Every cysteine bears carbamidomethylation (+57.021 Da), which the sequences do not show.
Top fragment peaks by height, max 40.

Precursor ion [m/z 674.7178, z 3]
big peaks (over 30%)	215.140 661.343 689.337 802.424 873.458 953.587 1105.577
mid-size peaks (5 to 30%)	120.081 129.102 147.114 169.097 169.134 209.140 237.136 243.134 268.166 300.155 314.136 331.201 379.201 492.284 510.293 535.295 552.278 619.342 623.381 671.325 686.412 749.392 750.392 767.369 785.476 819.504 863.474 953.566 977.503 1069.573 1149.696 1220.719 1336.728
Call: HVIDSHIAPVPAVLEIPSK
Assignment confidence: 0.99
Modified residues: none; Formula: C93H152N24O26; Calculated monoisotopic mass: 2021.1310 Da; Share of listed intensity explained: 67%; Protein match: V-type proton ATPase subunit F (LOC113500508, A0A7E5W912); Position in protein: 80-98
Fragment matches:
- b6, 689.34
- b8, 873.46
- int LE-28, 215.14
- b7, 802.42
- a6, 661.34
- int LE, 243.13
- int PAVLE, 510.29
- int PAVLEI, 623.38
- y9, 953.57
- b12^2, 619.34
- y11, 1149.70
- y3, 331.20
- y1, 147.11
- b2, 237.14
- int AP, 169.10
- int APV, 268.17
- a2, 209.14
- b13, 1336.73
- b10, 1069.57
- b10^2, 535.30
- b5, 552.28
- b6-18, 671.33
- y12, 1220.72
- y7, 785.48
- y6, 686.41
- y1-18, 129.10

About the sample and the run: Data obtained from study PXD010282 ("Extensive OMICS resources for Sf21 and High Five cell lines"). The study's record names Spodoptera frugiperda and Trichoplusia ni. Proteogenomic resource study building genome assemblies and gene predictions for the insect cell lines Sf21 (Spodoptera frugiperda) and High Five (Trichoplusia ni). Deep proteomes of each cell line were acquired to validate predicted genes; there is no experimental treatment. Recorded for this sample: strain: High Five; material: cells; extract: tryptic peptides, high pH reversed-phase prefractionated; method: MaxQuant Andromeda peak list, HCD FTMS. Digestion of the proteins employed trypsin. Peaks come from MaxQuant's processed lists, in which most multiply charged fragments are given as 1+.